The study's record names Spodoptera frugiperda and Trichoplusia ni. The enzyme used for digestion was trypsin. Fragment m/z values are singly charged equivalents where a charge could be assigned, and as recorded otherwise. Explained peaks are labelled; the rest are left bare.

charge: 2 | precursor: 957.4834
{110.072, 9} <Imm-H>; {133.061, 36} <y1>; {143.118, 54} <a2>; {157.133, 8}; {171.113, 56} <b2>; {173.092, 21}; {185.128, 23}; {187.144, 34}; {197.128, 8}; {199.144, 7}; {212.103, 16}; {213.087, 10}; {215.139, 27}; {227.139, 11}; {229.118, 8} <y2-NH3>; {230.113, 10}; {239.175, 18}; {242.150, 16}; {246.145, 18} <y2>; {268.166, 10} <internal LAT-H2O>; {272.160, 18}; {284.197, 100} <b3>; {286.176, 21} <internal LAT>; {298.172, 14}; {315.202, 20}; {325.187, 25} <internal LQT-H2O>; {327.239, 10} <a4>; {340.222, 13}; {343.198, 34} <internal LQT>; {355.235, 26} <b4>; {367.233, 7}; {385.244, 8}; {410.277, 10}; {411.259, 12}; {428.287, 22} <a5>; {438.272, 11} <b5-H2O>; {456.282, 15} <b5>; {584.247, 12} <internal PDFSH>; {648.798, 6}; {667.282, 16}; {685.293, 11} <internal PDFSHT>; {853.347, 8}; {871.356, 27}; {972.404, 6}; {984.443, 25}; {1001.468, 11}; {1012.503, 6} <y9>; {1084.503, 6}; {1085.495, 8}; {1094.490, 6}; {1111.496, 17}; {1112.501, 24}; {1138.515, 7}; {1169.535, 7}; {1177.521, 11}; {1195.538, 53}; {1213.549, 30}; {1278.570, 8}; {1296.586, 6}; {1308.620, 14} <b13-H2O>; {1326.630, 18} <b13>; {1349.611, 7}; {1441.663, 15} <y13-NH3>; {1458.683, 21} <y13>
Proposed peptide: GILATPDFSHTGELQTLN
Confidence in the match: probable, 90%
Mods: none
Elemental formula: C84H132N22O29
Cleavages seen: 8 of 17
Precursor neutral mass: 1912.952 Da